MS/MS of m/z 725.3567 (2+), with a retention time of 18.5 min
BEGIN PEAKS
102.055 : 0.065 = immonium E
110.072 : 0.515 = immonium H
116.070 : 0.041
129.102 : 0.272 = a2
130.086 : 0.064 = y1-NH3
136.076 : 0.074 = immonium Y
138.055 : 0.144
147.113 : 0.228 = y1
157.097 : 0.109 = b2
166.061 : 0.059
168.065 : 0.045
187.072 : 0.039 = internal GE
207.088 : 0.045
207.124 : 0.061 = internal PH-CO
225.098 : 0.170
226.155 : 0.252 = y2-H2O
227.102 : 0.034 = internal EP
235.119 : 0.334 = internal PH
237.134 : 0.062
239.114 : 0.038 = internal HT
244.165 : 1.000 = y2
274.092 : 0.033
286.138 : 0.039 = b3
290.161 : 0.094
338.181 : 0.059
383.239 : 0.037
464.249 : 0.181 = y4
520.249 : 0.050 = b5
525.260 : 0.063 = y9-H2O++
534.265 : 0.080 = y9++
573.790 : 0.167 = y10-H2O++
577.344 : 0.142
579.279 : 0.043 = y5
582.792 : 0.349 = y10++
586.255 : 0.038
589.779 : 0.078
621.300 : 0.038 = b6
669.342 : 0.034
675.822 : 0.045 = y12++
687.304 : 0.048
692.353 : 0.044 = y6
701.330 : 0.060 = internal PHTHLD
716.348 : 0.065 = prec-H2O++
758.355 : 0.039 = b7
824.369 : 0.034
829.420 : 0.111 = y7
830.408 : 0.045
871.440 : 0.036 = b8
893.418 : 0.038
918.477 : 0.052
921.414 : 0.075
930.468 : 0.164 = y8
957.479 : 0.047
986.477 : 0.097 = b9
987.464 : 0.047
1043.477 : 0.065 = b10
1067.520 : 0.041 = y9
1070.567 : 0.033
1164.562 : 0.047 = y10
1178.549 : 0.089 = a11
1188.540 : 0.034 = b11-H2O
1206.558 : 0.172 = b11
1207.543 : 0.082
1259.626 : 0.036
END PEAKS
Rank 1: VGEPHTHLDGYPK
Match confidence: 0.99
Other contenders: none
Modified residues: none; Theoretical neutral mass: 1448.7048 Da; Share of listed intensity explained: 76%; Bond coverage: 12 of 12; Neutral mass: 1448.699 Da; Order taken from the database: none

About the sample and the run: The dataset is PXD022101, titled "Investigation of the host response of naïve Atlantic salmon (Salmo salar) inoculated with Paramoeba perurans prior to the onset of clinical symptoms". Organism(s): Salmo salar. Sample details: material: blood serum. For digestion, trypsin was used. Which instrument and fragmentation? Q Exactive and HCD.